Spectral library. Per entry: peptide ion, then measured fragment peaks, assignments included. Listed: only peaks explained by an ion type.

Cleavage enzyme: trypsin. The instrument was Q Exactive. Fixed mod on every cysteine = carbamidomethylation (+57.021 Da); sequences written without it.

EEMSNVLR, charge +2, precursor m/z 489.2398
158.09:15 y1-NH3
175.12:100 y1
231.10:44 a2
241.08:29 b2-H2O
259.09:25 b2
271.18:16 y2-NH3
288.20:42 y2
387.27:24 y3
501.32:39 y4
571.33:12 y5-NH3
588.35:98 y5
719.39:61 y6
Probability: 99%

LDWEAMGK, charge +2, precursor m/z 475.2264
129.10:35 y1-H2O
130.09:13 y1-NH3
147.11:26 y1
159.09:100 imm W
186.12:18 y2-H2O
201.09:6 int(EA)
201.12:65 a2
204.13:65 y2
229.12:36 b2
274.12:10 int(DW-CO)
302.11:19 int(DW)
316.13:16 int(WE)
335.17:47 y3
387.17:25 int(WEA)
406.21:63 y4
431.16:14 int(DWE)
502.19:22 int(DWEA)
517.25:12 y5-H2O
535.25:33 y5
721.33:48 y6
836.36:43 y7
Probability: 99%

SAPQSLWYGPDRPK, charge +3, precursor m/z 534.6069
129.10:16 y1-H2O
130.09:3 y1-NH3
131.08:72 a2
136.08:100 imm Y
141.10:6 int(AP-CO)
147.11:8 y1
159.08:21 b2
159.09:31 imm W
169.10:7 int(AP)
198.12:6 int(PQ-CO)
226.12:24 int(PQ)
244.16:5 y2
295.14:8 int(PQS-H2O)
313.15:15 int(PQS)
400.27:9 y3
426.24:11 int(PQSL)
515.29:5 y4
612.34:23 y5
669.37:36 y6
832.43:20 y7
1018.52:11 y8
1218.62:8 y10
Probability: 99%

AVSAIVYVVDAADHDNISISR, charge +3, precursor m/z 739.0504
136.08:21 imm Y
143.12:100 a2
157.13:5 int(AI-CO)
159.08:8 int(SA)
171.11:49 b2
175.12:8 y1
185.13:8 int(AI)
185.16:8 int(IV-CO)
213.16:9 int(IV)
235.14:35 int(VY-CO)
240.13:34 b3-H2O
258.14:22 b3
262.15:9 y2
263.14:44 int(VY)
272.16:36 int(SAI)
284.20:8 int(AIV)
286.14:6 int(VDA)
311.17:40 b4-H2O
329.18:24 b4
362.21:15 int(VYV)
371.23:17 int(VSAI)
376.22:9 int(IVY)
414.27:6 a5
442.27:11 b5
462.27:14 y4
689.39:18 y6
804.42:12 y7
941.48:25 y8
1056.51:14 y9
1127.55:16 y10
1198.58:16 y11
1313.61:22 y12
1412.68:18 y13
1511.75:7 y14
Probability: 99%

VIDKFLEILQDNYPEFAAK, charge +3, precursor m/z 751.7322
120.08:30 imm F
129.10:49 y1-H2O
130.09:15 y1-NH3
136.08:48 imm Y
147.11:25 y1
185.16:42 a2
199.18:16 int(IL-CO)
213.16:13 b2
218.15:16 y2
227.10:28 int(PE)
227.18:54 int(IL)
242.15:14 int(LQ)
244.09:12 int(QD)
244.13:16 int(DK)
289.19:22 y3
374.17:24 int(PEF)
436.26:30 y4
445.21:16 int(PEFA)
516.25:14 int(PEFAA)
603.35:12 b5
662.35:100 y6
716.43:13 b6
817.49:18 a7
825.41:19 y7
845.48:45 b7
939.46:16 y8
958.56:35 b8
1054.48:25 y9
1182.54:13 y10
Probability: 99%

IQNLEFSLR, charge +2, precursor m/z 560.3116
120.08:37 imm F
158.09:9 y1-NH3
175.12:41 y1
200.14:16 int(NL-CO)
225.12:26 b2-NH3
228.13:10 int(NL)
242.15:51 b2
243.11:9 int(QN)
271.18:6 y2-NH3
339.17:9 b3-NH3
356.19:22 b3
357.18:8 int(NLE)
375.24:12 y3
522.30:29 y4
651.35:39 y5
764.43:22 y6
878.47:100 y7
989.51:20 y8-NH3
1006.53:9 y8
Probability: 99%